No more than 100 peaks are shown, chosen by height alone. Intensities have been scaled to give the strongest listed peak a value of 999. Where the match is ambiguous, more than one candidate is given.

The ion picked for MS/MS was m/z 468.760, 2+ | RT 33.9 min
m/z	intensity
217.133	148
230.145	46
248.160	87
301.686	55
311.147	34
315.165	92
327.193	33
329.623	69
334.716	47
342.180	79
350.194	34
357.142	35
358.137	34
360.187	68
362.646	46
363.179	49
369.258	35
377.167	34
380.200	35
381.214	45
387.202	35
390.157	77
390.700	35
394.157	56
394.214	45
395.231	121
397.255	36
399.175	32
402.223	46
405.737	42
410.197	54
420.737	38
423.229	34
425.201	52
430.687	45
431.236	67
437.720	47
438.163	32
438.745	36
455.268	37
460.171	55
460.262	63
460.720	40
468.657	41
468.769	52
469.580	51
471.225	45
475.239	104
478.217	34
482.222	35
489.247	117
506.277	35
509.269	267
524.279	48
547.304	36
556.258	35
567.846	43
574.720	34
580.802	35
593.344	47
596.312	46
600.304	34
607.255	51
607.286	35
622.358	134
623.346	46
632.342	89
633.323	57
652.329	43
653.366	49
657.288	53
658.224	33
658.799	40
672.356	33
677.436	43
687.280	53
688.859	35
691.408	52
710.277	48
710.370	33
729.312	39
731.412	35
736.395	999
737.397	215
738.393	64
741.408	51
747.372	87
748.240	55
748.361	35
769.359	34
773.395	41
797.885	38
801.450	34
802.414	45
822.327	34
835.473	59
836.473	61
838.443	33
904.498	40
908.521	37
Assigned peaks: 248.160 -> y2; 395.231 -> y3; 509.269 -> y4; 622.358 -> y5; 736.395 -> y6; 835.473 -> y7; 315.165 -> b3; 230.145 -> y2-H2O; 360.187 -> y6-NH3²⁺; 524.279 -> b5-H2O; 773.395 -> b7-NH3; 489.247 -> internal-NINF; 737.397 -> y6 M+1; 836.473 -> y7 M+1
Peptide: TVNINFTK
Reliability: 99%
Modifications: none | Molecular formula: C42H69N11O13 | Share of listed intensity explained: 37% | Bonds covered: 6 of 7 | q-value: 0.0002 | Order not shown by the fragments: T7-K8

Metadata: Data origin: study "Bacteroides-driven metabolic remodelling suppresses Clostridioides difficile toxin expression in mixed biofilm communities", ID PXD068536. The sample material stems from Phocaeicola dorei CL02T00C15. Experimental condition: strain: CL02T00C15; medium: SAB+ broth. Proteolysis was carried out with trypsin. The spectra were recorded on timsTOF Pro.